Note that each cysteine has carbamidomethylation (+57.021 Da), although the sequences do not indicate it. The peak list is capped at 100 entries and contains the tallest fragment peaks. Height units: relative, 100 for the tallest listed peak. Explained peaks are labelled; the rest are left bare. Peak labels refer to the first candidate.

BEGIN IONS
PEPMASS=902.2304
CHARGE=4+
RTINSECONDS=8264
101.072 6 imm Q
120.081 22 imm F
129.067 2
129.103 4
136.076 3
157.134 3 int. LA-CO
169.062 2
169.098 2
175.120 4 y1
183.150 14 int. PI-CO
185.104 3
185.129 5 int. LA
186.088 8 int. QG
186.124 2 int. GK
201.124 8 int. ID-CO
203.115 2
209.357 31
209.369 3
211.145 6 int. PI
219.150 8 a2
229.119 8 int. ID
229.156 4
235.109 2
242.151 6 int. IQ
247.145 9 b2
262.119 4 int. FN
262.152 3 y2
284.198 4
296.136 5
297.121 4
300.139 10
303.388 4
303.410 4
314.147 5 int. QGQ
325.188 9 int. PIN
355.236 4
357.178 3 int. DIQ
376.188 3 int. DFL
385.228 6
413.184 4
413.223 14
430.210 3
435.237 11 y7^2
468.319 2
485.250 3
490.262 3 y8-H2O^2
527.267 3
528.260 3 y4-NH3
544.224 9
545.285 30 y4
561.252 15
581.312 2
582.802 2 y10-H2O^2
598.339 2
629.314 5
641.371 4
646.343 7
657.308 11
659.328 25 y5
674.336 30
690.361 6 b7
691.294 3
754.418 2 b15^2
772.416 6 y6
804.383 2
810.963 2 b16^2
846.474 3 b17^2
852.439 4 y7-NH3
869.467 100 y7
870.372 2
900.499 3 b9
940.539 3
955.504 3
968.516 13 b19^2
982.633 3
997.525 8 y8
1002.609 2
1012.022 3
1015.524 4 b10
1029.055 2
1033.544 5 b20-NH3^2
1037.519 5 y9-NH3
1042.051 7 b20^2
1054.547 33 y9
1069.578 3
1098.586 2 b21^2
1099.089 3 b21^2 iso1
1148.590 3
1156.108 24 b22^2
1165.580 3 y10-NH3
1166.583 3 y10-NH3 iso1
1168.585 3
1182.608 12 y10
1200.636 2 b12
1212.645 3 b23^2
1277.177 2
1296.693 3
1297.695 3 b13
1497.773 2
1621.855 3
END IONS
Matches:
1. VFNGSGKPIDKGPPILAEDFLDIQGQPINPWSR, very strong
Modifications: none; Calculated mass: 3604.8678 Da; Protein: V-type proton ATPase subunit B (Vha55, P31409); Protein positions: 110-142; Measured neutral mass: 3604.892 Da; Order not fixed by the main ion series: V1-F2, N3-K7, P8-I9, K11-G12, P14-I15, E18-D19, P30-W31

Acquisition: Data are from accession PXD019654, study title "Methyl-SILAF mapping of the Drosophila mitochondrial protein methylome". Species: Drosophila melanogaster. Proteins were subjected to digestion with trypsin. Fragmentation used: HCD.